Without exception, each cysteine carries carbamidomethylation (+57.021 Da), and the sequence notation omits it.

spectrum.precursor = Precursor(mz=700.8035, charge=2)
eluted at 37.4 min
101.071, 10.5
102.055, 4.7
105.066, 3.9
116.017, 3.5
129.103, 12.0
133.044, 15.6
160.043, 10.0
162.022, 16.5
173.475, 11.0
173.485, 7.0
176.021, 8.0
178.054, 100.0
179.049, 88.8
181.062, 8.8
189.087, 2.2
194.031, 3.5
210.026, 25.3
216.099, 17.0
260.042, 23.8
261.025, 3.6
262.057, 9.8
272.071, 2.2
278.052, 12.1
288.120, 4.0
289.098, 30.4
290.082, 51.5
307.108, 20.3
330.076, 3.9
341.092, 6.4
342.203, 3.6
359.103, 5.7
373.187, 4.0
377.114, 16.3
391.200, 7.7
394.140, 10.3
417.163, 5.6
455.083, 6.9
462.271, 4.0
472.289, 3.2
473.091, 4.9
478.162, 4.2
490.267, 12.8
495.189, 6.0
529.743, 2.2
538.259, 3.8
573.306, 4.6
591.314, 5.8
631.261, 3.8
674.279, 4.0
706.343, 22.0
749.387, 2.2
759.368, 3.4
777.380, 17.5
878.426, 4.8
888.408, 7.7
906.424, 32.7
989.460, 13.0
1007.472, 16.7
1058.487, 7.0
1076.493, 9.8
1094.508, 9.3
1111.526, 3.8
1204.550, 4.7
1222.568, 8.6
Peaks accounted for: 179.049 (y1+ +C); 307.108 (y2+ +Q); 394.140 (y3+ +S); 495.189 (y4+ +T); 391.200 (b3+ +KFD); 490.267 (b4+ +V); 591.314 (b5+ +T); 706.343 (b6+ +D); 777.380 (b7+ +A); 906.424 (b8+ +E); 1007.472 (b9+ +T); 1094.508 (b10+ +S); 1222.568 (b11+ +Q); 289.098 (y2-H2O+); 290.082 (y2-NH3+); 377.114 (y3-NH3+); 478.162 (y4-NH3+); 373.187 (b3-H2O+); 573.306 (b5-H2O+); 759.368 (b7-H2O+); 888.408 (b8-H2O+); 989.460 (b9-H2O+); 1076.493 (b10-H2O+); 1204.550 (b11-H2O+); 462.271 (a4+); 749.387 (a7+); 878.426 (a8+); 189.087 (TS internal); 216.099 (SQ internal); 288.120 (TDA internal); 417.163 (TDAE internal); 101.071 (imm. Q); 102.055 (imm. E); 133.044 (imm. C(cam))
Proposed sequence: KFDVTDAETSQC
Conf.: 99%
Formula: C57H89N15O24S

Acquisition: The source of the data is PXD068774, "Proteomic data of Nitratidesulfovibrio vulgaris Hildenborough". The sample under study is from Nitratidesulfovibrio vulgaris str. Hildenborough. Sample details: strain: Hildenborough DSM 644; material: whole cell pellet; treatment: no sulfamethoxazole; dose: 0 µM; medium: hydrogen, acetate, sulfate; time: day 31, late stationary phase; extract: tryptic digest of crude extract. Peptides were generated by digestion with trypsin. How were the spectra acquired? On Orbitrap Fusion, using HCD.